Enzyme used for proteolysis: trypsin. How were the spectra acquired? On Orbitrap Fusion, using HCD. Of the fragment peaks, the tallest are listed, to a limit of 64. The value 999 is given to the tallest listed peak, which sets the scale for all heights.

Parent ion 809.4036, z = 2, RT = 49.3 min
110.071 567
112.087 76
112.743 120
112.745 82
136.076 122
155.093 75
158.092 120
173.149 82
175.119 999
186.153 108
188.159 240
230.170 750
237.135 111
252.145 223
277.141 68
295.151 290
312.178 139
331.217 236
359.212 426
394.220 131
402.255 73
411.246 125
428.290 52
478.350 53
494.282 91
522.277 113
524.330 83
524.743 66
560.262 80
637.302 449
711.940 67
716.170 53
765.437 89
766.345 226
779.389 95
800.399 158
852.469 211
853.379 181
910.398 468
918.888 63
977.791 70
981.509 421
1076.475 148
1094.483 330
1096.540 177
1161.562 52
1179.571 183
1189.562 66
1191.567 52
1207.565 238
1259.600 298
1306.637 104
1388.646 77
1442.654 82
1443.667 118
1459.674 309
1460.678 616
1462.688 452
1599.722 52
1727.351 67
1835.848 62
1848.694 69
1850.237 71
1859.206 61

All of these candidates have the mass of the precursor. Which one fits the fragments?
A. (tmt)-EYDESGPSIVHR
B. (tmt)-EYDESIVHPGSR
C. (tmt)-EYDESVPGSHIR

A: (tmt)-EYDESGPSIVHR. Ion matches (b and y): 18 for A, 12 for B and 12 for C.

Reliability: confident, 99%
Peak annotations:
175.119	y1+
230.170	tag ion
110.071	imm(H)
910.398	b6+
637.302	b3+
359.212	b1+
981.509	y9+
1094.483	b8+
1259.600	y11+
295.151	y2-NH3+
1207.565	b9+
331.217	a1+
766.345	b4+
852.469	y8+
1179.571	a9+
853.379	b5+
1096.540	y10+
800.399	prec-H2O++
1076.475	b8-H2O+
312.178	y2+
394.220	y3-NH3+
411.246	y3+
136.076	imm(Y)
158.092	y1-NH3+
522.277	b2+
237.135	int(VH)
1306.637	b10+
494.282	a2+
765.437	y7+
524.330	y4+
112.087	imm(R-NH3)
1189.562	b9-H2O+